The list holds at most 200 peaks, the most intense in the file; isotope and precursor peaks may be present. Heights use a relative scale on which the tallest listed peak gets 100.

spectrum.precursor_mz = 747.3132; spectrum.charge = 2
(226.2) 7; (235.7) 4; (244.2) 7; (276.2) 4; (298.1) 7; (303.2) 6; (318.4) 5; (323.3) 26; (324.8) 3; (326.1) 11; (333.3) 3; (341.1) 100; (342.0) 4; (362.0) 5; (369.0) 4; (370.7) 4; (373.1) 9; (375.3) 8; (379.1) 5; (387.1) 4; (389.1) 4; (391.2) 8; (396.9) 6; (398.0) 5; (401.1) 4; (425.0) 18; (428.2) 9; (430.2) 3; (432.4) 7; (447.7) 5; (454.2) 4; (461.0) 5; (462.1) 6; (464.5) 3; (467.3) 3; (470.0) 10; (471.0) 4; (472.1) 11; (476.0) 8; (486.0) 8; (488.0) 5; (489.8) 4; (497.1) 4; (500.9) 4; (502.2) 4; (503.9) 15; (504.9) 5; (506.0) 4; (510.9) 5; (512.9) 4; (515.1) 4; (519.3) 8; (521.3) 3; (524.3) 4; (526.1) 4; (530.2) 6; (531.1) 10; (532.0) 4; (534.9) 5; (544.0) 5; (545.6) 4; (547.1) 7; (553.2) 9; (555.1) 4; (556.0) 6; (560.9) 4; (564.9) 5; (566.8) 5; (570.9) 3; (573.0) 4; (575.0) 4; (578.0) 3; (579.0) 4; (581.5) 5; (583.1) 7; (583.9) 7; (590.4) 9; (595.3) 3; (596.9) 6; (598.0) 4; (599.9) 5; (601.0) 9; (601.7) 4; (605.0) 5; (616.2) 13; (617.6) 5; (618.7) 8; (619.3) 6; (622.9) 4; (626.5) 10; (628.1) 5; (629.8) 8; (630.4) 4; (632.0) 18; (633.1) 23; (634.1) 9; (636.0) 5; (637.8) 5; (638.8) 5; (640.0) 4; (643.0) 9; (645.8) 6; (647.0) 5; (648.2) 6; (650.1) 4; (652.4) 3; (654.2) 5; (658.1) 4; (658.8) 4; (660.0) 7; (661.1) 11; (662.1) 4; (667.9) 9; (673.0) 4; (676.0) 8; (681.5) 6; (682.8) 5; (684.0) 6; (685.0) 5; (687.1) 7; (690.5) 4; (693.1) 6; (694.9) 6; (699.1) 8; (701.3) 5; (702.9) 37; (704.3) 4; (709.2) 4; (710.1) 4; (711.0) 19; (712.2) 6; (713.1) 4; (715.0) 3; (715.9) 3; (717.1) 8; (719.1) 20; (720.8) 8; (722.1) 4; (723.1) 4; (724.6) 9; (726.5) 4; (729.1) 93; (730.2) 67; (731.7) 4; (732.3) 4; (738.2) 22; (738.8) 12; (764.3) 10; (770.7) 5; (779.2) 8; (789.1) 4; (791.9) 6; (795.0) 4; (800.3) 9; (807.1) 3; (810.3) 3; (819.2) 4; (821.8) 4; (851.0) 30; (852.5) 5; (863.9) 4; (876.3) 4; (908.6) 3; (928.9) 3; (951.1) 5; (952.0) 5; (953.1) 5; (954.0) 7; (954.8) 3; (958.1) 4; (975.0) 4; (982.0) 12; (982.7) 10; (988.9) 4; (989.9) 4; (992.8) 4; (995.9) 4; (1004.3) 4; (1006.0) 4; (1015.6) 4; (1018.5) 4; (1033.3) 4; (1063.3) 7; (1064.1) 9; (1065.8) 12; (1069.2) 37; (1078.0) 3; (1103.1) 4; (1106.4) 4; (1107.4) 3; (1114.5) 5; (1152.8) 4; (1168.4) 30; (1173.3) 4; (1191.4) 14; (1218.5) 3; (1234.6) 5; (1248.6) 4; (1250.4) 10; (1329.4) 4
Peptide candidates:
1. PC[+125.0477]VSMSMNTDGAR [99%]
Mods: N-ethylmaleimide on C2
Elemental formula: C58H96N18O22S3
Theoretical neutral mass: 1492.6109 Da
Error: +0.7 ppm
Share of listed intensity explained: 14%
Identified fragments: 326.1 [b2]; 425.0 [b3]; 633.1 [y6]; 634.1 [y6 M+1]; 643.0 [b5]; 738.2 [p-H2O^2]; 764.3 [y7]; 851.0 [y8]; 1069.2 [y10]; 1168.4 [y11]; 1173.3 [b10-H2O]; 1191.4 [b10]

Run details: Digestion enzyme: trypsin. Run on Orbitrap Fusion Lumos, fragmented with CID. Fragment masses are of low resolution, good to about 0.5 m/z.